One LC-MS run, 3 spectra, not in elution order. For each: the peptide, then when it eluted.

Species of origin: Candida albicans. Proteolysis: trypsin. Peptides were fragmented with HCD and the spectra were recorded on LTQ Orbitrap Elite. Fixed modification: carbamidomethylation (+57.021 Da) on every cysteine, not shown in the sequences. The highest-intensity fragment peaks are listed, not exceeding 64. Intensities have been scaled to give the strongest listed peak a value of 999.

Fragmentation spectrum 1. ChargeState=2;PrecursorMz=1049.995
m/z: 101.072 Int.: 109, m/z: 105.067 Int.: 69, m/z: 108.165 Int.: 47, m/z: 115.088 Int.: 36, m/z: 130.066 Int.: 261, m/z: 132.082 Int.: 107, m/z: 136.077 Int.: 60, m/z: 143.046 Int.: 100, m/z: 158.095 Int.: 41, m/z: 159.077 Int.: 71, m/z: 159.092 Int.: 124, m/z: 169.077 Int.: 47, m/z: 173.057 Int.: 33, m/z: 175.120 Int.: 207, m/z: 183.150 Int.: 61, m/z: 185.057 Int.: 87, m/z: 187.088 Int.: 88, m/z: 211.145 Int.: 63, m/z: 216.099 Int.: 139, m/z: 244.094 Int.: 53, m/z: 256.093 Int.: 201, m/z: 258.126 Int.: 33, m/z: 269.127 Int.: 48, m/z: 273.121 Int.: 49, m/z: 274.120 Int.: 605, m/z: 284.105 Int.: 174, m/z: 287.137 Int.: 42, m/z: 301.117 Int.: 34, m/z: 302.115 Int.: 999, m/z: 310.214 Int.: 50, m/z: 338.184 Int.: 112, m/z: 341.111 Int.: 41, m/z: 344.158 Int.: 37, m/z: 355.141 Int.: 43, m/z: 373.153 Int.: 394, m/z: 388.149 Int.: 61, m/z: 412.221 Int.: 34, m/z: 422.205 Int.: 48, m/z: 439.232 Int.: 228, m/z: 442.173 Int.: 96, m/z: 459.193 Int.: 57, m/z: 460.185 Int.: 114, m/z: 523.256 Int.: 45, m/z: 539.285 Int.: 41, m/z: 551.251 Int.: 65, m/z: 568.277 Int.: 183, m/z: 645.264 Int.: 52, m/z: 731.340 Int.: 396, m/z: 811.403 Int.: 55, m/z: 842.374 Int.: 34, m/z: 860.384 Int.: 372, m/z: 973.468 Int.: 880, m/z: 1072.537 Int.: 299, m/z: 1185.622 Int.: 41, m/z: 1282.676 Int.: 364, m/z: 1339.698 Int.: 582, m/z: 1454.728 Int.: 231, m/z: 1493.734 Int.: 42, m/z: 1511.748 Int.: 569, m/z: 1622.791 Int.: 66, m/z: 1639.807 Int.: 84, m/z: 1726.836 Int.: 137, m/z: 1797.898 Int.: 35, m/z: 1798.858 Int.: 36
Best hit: DWASQGN[Deamidated]GPLVLEYETYR (confidence 0.99)
Peak assignments:
302.115,b2
973.468,y7
274.120,a2
1339.698,y11
1511.748,y13
731.340,y5
373.153,b3
860.384,y6
1282.676,y10
1072.537,y8
1454.728,y12
439.232,y3
175.120,y1
568.277,y4
284.105,b2-H2O
216.099,internal-SQ
1726.836,y15
159.092,immonium W
460.185,b4
338.184,y2
101.072,immonium Q
442.173,b4-H2O
1639.807,y14
159.077,internal-AS
1622.791,y14-NH3
551.251,y4-NH3
211.145,internal-PL
183.150,internal-PL-CO
388.149,internal-SQGN[Deamidated]
136.077,immonium Y
811.403,y14-H2O^2
645.264,b6
310.214,internal-PLV
273.121,internal-SQG
269.127,internal-ASQ-H2O
422.205,y3-NH3
355.141,b3-H2O
287.137,internal-ASQ
1493.734,y13-H2O
158.095,y1-NH3
1185.622,y9
344.158,internal-ASQG
301.117,internal-QGN[Deamidated]
842.374,y6-H2O
258.126,internal-WA
173.057,internal-GN[Deamidated]
Eluted at 128.4 min

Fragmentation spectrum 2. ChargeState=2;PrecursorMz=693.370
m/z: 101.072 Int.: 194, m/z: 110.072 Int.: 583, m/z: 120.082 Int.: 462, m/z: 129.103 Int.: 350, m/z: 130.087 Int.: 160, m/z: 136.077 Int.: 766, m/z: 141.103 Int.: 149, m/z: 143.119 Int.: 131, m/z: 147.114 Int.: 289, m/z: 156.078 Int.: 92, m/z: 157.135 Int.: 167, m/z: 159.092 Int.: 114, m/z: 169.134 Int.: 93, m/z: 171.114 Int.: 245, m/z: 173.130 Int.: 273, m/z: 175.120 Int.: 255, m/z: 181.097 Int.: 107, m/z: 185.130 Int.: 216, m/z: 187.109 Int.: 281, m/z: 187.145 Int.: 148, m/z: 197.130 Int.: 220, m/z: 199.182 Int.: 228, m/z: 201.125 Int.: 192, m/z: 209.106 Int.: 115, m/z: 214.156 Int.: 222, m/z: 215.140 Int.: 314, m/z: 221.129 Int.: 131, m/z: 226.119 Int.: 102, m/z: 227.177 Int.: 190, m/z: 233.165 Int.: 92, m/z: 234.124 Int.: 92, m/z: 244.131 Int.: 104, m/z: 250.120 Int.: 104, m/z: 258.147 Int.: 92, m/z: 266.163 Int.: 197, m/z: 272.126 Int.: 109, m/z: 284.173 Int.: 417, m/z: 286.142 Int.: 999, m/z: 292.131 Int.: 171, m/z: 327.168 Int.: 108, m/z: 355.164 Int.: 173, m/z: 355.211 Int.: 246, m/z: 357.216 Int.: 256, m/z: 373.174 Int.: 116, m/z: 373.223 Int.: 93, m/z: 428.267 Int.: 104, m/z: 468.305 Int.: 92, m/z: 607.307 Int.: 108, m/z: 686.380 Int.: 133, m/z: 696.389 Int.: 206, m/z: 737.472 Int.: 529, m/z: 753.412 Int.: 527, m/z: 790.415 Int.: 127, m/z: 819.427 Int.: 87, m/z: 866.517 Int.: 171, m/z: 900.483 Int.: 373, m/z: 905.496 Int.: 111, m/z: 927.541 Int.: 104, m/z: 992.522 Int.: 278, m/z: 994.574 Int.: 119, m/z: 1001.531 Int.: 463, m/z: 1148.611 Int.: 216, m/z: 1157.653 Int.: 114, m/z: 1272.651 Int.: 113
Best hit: IGDVTFGPMLAHK (confidence 0.99)
Peak assignments:
286.142,b3
110.072,immonium H
753.412,y7
1001.531,y9
120.082,immonium F
284.173,y2
900.483,y8
129.103,y1-H2O
147.114,y1
355.211,y3
171.114,b2
696.389,y6
266.163,y2-H2O
130.087,y1-NH3
143.119,a2
373.174,internal-GDVT
1272.651,y12
272.126,internal-GDV
258.147,a3
Eluted at 91.4 min

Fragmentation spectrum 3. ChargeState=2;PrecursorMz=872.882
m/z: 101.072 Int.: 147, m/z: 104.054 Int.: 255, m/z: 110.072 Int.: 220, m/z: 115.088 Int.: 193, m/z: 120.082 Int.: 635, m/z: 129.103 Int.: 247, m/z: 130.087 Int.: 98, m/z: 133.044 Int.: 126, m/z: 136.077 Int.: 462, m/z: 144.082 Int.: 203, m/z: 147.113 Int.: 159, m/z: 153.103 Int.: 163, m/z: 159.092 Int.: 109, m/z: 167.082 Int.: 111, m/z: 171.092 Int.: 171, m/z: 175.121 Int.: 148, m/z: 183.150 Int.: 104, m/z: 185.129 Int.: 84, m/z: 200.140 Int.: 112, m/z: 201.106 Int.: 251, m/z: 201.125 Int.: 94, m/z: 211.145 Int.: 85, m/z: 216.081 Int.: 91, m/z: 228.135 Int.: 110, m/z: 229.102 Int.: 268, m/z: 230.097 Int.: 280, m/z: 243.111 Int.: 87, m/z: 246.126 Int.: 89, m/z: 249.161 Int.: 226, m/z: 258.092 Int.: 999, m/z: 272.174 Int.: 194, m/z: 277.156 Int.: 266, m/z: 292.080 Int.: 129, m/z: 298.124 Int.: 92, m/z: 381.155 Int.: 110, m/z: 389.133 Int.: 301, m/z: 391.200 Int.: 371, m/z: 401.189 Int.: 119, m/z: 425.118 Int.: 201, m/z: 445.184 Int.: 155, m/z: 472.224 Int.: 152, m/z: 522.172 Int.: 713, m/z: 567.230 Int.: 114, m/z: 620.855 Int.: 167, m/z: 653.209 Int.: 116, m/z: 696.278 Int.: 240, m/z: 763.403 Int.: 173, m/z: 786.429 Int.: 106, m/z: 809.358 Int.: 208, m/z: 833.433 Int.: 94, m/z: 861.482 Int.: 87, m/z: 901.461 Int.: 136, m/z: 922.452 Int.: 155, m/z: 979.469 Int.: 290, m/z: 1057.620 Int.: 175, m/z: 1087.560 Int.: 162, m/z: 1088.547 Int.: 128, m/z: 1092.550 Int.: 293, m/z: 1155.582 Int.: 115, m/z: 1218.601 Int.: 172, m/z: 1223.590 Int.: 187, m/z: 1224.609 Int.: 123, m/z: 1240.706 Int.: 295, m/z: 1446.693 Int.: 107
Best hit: GEGHWEILGIMPCMD (confidence 0.99)
Peak assignments:
522.172,y4
389.133,internal-MPC
1092.550,b10
979.469,b9
104.054,immonium M
696.278,b6
110.072,immonium H
809.358,b7
425.118,y3
1223.590,b11
922.452,b8
133.044,immonium C(cam)
653.209,y5
567.230,b5
381.155,b4
159.092,immonium W
Eluted at 148.2 min